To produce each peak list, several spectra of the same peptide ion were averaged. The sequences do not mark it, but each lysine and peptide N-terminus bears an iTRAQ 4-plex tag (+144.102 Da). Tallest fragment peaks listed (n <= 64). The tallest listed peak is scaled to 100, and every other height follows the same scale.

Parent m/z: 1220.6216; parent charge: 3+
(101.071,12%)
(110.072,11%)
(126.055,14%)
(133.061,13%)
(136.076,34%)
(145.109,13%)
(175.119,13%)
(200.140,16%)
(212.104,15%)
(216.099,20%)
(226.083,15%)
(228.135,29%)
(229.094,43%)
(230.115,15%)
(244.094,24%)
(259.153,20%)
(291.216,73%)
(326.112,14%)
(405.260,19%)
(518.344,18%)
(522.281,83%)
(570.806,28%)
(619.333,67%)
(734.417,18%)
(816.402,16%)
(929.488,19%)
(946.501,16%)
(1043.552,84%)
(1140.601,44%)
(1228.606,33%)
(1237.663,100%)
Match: NIENSNLNNAPNINITSNNNIPPPPDTDINK - fairly confident, 90%
Matched intensity: 78%
Bond coverage: 12 of 30
Order not fixed by the main ion series: I2-N6, N8-A10, P11-I21, P25-D26, T27-D28
Fragment assignments: 145.11 (whole tag), 200.14 (int. NL-CO), 212.10 (int. PN), 216.10 (int. EN-CO), 226.08 (int. EN-H2O), 228.14 (int. NL), 229.09 (int. NN), 244.09 (int. EN), 259.15 (b1), 291.22 (y1), 405.26 (y2), 518.34 (y3), 522.28 (y8++), 570.81 (y9++), 619.33 (y10++), 734.42 (y5), 816.40 (b6), 929.49 (b7), 946.50 (y7), 1140.60 (y9), 1228.61 (b10), 1237.66 (y10)

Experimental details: Source organism: Plasmodium falciparum. Fragmentation was carried out by HCD.